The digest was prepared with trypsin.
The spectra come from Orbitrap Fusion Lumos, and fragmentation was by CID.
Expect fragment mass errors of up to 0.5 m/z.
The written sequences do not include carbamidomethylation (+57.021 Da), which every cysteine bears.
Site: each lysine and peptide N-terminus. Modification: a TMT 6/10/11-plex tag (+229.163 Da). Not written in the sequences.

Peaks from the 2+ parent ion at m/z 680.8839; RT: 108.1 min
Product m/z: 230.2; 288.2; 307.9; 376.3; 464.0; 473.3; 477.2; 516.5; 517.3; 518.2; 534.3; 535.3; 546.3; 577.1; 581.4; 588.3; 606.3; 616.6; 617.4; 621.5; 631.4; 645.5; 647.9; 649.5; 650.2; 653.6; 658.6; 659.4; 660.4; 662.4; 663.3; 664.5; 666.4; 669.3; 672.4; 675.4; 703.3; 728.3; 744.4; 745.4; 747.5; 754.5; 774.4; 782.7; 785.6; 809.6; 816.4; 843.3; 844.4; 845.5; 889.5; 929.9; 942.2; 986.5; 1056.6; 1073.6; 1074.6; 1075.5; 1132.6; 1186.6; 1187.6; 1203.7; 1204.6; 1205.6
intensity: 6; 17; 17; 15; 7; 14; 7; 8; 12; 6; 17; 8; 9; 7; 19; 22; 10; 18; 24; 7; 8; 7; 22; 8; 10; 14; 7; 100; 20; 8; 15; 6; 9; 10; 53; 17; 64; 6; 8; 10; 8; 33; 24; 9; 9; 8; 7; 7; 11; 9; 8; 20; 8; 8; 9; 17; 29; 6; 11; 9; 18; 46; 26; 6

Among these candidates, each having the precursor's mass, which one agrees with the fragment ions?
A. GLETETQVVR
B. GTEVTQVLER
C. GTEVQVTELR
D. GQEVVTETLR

The answer is C. The b and y ions that match come to 2 for A, 8 for B, 12 for C and 6 for D.

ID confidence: high
Labelled peaks: 288.2 is y2, 617.4 is y5, 745.4 is y6, 844.4 is y7, 1074.6 is y9, 517.3 is b3, 744.4 is b5, 1073.6 is b8, 1186.6 is b9, 1056.6 is y9-H2O or b8-NH3, 1075.5 is y9 13C